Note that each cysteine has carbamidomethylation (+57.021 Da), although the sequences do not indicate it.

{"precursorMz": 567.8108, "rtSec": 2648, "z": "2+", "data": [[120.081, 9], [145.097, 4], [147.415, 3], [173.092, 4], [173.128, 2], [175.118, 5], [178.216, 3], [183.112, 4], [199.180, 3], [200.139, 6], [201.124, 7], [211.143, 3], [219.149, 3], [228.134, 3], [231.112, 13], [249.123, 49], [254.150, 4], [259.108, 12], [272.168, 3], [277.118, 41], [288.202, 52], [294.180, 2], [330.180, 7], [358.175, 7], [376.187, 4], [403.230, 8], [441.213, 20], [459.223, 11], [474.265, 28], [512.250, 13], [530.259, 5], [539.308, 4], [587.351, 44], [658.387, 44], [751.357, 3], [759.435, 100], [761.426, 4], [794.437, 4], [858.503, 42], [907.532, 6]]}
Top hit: EFVTALADLR (confidence 99%)
PTMs: none
Chemical formula: C51H83N13O16
Calculated mass: 1133.6081 Da
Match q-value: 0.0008
Order not shown by the fragments: E1-F2
Matched peaks:
759.435: y7
288.202: y2
249.123: a2
587.351: y5
658.387: y6
858.503: y8
277.118: b2
474.265: y4
259.108: b2-H2O
459.223: b4-H2O
120.081: Imm-F
403.230: y3
358.175: b3-H2O
201.124: internal VT
175.118: y1
530.259: b5-H2O
183.112: internal VT-H2O
173.092: internal TA
376.187: b3
145.097: internal TA-CO
173.128: internal VT-CO
294.180: y5++

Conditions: Conditions of this sample: run type: standard; material: synthetic tryptic peptide pool. Recorded with HCD fragmentation (instrument: Orbitrap Fusion ETD). The peptides are synthetic standards.